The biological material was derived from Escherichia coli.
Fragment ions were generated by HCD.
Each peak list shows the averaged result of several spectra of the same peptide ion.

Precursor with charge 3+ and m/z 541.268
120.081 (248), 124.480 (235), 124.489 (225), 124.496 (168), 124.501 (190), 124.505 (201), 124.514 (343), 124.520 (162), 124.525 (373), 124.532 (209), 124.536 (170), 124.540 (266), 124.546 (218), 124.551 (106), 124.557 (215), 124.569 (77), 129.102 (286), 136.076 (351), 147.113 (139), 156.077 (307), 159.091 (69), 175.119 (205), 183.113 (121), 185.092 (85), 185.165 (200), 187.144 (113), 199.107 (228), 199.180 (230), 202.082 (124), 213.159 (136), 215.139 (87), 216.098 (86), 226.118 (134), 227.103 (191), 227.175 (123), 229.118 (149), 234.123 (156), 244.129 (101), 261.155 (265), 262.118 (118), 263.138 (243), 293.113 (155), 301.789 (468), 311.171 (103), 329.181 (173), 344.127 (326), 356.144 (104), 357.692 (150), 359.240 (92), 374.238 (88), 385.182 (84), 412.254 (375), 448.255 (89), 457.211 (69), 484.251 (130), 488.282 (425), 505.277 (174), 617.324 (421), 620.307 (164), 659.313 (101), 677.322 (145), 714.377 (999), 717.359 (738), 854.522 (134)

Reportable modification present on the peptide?
No, none to report.

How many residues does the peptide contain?
14 residues long.

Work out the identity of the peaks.
120.08 [Imm-F]; 129.10 [y1-H2O]; 147.11 [y1]; 187.14 [a2]; 215.14 [b2]; 244.13 [y2-NH3]; 261.16 [y2]; 311.17 [b3-H2O]; 329.18 [b3]; 374.24 [y3]; 505.28 [y4]; 620.31 [y5]; 659.31 [b6-H2O]; 677.32 [b6]; 717.36 [y6]

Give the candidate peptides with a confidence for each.
#1 LTNFSNLDPDMLNK [secure]